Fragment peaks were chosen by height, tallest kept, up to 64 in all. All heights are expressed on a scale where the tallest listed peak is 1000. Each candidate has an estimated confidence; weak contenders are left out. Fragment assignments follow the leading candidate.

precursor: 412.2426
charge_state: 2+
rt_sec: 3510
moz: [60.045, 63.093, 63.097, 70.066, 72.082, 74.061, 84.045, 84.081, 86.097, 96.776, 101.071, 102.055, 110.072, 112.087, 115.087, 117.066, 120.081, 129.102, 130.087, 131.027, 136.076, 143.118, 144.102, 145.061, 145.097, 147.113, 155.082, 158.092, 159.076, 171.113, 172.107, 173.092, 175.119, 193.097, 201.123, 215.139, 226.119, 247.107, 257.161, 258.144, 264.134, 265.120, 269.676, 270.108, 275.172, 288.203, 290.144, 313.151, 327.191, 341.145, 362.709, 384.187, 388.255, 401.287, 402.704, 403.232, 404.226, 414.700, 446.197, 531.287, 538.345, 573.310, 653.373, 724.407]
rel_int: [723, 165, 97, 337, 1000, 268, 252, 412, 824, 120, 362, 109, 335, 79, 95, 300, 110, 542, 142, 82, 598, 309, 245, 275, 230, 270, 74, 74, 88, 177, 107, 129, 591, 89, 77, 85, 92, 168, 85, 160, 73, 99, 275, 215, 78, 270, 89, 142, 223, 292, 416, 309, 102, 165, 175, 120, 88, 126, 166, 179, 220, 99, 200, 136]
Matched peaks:
y1 175.119
y2 288.203
y3 401.287
y4 538.345
y4++ 269.676
y5 653.373
y5++ 327.191
y6 724.407
y6++ 362.709
b2 171.113
y1-NH3 158.092
a2 143.118
a3 258.144
imm. V 72.082
imm. L/I 86.097
imm. H 110.072
imm. R-NH3 112.087
What it could be:
  VADHLLR (prob. 99%)
Modifications: none
Mass error: -0.7 ppm
Intensity explained: 38%
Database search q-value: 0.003
Cleavage: one end was not made by the enzyme

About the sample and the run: Conditions of this sample: organism: Synechococcus; treatment: cyanophage infection. The sample was digested using trypsin. Fragmentation by HCD; spectra measured on Q Exactive.